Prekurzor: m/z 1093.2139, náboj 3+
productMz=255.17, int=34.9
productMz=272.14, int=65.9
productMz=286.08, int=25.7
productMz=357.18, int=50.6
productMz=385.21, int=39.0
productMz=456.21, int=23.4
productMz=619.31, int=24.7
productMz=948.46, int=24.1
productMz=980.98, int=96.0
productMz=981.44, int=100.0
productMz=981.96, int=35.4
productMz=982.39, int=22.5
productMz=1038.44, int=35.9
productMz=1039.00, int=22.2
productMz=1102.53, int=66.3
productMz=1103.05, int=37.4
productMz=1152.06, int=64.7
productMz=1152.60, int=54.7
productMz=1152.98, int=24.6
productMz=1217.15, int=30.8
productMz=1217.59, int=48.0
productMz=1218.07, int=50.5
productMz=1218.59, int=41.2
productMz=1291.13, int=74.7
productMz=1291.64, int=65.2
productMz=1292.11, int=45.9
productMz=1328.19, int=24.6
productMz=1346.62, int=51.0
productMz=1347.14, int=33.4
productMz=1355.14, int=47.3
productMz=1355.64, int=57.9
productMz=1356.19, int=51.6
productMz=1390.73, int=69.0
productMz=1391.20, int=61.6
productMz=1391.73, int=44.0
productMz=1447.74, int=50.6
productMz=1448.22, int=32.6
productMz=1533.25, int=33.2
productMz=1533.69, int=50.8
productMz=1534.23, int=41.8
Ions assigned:
- y2, 272.14
- y5, 619.31
- y8, 948.46
- y18++, 981.44
- y19++, 1038.44
- y20++, 1102.53
- y21++, 1152.06
- y22++, 1218.07
- y23++, 1291.13
- y24++, 1355.64
- y25++, 1390.73
- y28++, 1533.69
- b4, 385.21
Assignment: IVGDLAQFMVQN(+0.98)GLSRAEAEAQAEELSFPR (probable)
Chemical formula: C142H225N39O48S
Theoretical neutral mass: 3276.6085 Da
Precursor error: +3.5 ppm
Explained intensity: 39%
Protein match: Pyruvate carboxylase, mitochondrial (PC, P11498)
Residues: 913-942
Species: Homo sapiens
Measured neutral mass: 3276.620 Da
Stretches of unproven order: I1-V2, G3-D4, G13-Q22, A23-E25, L26-F28, P29-R30

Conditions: The biological material was derived from Homo sapiens. Sample details: strain: HEK293A; material: cells; genotype: co-transfected NTD-RRP1B and CTD-PP1g split TurboID; treatment: biotin labeling; time: 4 h biotin labeling; extract: streptavidin affinity purification, on-bead digestion. The digest was prepared with trypsin. For these measurements the instrument was LTQ Orbitrap and fragmentation was done by HCD. Low-resolution MS/MS; allow 0.5 m/z on fragment masses.